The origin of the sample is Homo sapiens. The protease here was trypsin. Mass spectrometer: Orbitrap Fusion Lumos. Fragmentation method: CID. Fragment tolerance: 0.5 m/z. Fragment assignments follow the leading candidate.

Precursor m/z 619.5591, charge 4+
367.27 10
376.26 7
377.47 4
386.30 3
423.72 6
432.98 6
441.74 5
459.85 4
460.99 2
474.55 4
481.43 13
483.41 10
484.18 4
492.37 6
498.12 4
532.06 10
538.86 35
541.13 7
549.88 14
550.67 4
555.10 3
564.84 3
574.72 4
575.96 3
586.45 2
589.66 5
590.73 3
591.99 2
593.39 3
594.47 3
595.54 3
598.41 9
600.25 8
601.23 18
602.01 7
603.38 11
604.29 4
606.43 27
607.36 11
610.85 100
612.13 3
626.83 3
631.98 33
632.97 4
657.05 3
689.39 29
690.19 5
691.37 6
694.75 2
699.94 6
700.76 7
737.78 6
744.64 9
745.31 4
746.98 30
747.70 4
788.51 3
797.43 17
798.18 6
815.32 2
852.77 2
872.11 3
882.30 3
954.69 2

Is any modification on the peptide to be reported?
Yes, namely carbamidomethylation on C6, a TMT 6/10/11-plex tag on K16 and a TMT 6/10/11-plex tag on K17.

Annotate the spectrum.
{"y2^2+": 367.27, "y1": 376.26, "y4^2+": 481.43, "b8-18^2+": 483.41, "y10^3+": 532.06, "y5^2+": 538.86, "b9^2+": 549.88, "b10-18^2+": 598.41, "y6^2+": 603.38, "y7^2+": 631.98, "y8^2+": 689.39, "y9^2+": 746.98, "y10^2+": 797.43, "b7": 882.30}

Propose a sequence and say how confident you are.
QLHQSC[Carbamidomethyl]QTDDGEDDLK[TMT6plex]K[TMT6plex] - secure

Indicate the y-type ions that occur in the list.
y1, y2, y4, y5, y6, y7, y8, y9 and y10.

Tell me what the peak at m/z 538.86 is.
The ion y5^2+ accounts for m/z 538.86: the last 5 residues (DDLKK), charge 2+.

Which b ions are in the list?
b7 and b9.

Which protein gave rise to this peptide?
COP9 signalosome complex subunit 2 (COPS2, P61201), residues 174 to 190.